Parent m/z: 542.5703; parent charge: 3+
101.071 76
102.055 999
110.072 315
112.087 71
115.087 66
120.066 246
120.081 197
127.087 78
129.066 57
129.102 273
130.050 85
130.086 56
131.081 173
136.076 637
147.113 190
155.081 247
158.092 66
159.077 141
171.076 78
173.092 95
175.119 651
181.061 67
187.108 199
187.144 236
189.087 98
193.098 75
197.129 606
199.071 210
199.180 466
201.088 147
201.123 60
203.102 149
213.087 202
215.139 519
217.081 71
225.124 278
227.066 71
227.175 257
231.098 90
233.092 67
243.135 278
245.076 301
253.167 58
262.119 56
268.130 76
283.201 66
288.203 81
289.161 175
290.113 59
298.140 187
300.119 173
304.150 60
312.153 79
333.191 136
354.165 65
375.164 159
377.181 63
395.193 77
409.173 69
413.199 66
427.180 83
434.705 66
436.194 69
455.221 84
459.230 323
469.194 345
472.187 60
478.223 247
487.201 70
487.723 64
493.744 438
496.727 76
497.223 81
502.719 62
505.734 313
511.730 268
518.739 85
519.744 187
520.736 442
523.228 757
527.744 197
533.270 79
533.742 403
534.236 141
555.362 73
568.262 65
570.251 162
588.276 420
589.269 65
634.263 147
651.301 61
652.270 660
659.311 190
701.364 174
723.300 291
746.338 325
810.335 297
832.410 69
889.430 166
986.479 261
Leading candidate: ELEDVTESAESM(ox)NR (prob. 0.99)
Elemental formula: C63H104N18O30S; Calculated mass: 1624.6886 Da; Order not shown by the fragments: E1-L2, E3-D4, V5-E7
Peaks accounted for: y1 +R (175.119) | y2 +N (289.161) | y3 +M(ox) (436.194) | y4 +S (523.228) | y4^2+ (262.119) | y5 +E (652.270) | y6 +A (723.300) | y7 +S (810.335) | y10^2+ +VTE (570.251) | b2 +EL (243.135) | b4 +ED (487.201) | y1-17 (158.092) | y4-64 (459.230) | y5-64 (588.276) | y5-18 (634.263) | y6-64 (659.311) | y7-64 (746.338) | b2-18 (225.124) | b3-18 (354.165) | b4-18 (469.194) | b5-18 (568.262) | a1 (102.055) | a2 (215.139) | imm R-17 (112.087)

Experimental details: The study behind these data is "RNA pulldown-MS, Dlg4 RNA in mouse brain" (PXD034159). This sample is of Mus musculus origin. The sample: material: brain lysate; extract: RNA pulldown eluate (biotin elution). The protease used was trypsin. MS/MS acquired on Q Exactive HF.